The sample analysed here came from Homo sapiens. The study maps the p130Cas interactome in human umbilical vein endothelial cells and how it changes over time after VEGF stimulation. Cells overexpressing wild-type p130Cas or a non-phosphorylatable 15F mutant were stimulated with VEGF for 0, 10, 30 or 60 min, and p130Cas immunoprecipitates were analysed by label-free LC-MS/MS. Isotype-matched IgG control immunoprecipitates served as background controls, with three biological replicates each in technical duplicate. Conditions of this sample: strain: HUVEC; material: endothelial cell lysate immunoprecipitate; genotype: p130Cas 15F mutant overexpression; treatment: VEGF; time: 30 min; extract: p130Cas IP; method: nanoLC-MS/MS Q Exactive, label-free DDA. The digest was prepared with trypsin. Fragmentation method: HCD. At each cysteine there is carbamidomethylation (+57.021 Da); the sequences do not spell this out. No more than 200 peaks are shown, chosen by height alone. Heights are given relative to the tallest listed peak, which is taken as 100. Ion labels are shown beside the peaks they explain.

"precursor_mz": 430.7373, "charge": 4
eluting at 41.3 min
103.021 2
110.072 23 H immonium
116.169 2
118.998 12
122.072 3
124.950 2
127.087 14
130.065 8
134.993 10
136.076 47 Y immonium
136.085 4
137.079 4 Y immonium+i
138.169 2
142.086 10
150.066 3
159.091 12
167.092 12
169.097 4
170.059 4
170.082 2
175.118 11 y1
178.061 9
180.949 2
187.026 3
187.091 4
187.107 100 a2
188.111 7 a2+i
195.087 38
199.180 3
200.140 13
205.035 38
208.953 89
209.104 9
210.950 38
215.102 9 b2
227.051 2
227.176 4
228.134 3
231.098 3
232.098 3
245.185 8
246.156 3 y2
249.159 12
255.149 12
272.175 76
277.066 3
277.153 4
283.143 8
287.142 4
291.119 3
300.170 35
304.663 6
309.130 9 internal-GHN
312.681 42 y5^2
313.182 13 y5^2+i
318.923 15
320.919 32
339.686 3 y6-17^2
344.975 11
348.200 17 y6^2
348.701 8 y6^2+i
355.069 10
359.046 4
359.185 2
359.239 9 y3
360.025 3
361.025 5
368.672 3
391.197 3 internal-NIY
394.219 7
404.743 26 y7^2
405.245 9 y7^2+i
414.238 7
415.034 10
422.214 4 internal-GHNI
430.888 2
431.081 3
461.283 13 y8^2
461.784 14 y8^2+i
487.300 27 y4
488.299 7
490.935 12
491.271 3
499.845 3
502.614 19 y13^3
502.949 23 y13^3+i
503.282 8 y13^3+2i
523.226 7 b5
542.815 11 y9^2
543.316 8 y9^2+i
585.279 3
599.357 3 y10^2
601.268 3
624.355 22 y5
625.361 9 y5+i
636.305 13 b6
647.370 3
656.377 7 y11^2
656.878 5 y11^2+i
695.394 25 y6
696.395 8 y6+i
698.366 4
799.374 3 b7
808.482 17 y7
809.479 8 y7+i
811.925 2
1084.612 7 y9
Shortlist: {"DVGHNIYILAHQLAR": 0.70, "N[+0.9840]VGHNIYILAHQLAR": 0.20}
Neutral mass: 1718.920 Da